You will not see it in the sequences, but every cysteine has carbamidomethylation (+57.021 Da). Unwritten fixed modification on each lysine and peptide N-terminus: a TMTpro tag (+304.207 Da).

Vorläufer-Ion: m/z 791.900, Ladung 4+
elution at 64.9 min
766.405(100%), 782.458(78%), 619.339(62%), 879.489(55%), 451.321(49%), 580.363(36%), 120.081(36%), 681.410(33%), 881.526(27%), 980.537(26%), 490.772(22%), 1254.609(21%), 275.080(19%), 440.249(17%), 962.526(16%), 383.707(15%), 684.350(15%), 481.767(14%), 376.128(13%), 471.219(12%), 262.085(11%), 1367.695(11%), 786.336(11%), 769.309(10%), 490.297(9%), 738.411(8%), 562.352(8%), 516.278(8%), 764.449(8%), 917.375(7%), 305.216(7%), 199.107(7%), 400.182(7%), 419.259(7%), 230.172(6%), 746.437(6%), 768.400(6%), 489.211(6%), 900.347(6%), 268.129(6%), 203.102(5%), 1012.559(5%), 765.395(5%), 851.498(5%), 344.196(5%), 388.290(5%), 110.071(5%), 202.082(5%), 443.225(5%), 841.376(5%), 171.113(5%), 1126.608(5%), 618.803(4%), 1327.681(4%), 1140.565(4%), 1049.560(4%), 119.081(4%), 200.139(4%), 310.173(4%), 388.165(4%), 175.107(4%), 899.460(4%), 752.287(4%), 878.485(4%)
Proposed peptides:
1. NAEFLTCNIPTSNASNNMVTTEK | confident
Monoisotopic mass: 3163.5775 Da | Intensity explained: 78% | Bonds covered: 17 of 22 | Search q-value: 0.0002 | Organism: Homo sapiens
Ion assignments: y1 451.32 | y2 580.36 | y3 681.41 | y4 782.46 | y5 881.53 | y6 1012.56 | y7 1126.61 | y9 1327.68 | y14²⁺ 899.46 | b1 419.26 | b2 490.30 | b3 619.34 | b4 766.41 | b5 879.49 | b6 980.54 | b7 1140.57 | b8 1254.61 | b9 1367.70 | y2-H2O 562.35 | y4-H2O 764.45 | b6-H2O 962.53 | a4 738.41 | a5 851.50 | int PT-CO 171.11 | int TT-CO 175.11 | int PT 199.11 | int SN 202.08 | int TT 203.10 | int TC 262.09 | int CN 275.08 | int TCN 376.13 | int CNI 388.17 | int PTSN 400.18 | int PTSNA 471.22 | int LTCN 489.21 | imm(F) 120.08 | whole tag 305.22

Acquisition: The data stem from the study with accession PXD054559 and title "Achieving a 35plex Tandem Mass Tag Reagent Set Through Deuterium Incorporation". Sample source (organism): Homo sapiens. Sample details: material: cells. Digestion: trypsin. Note that fragmentation was by HCD.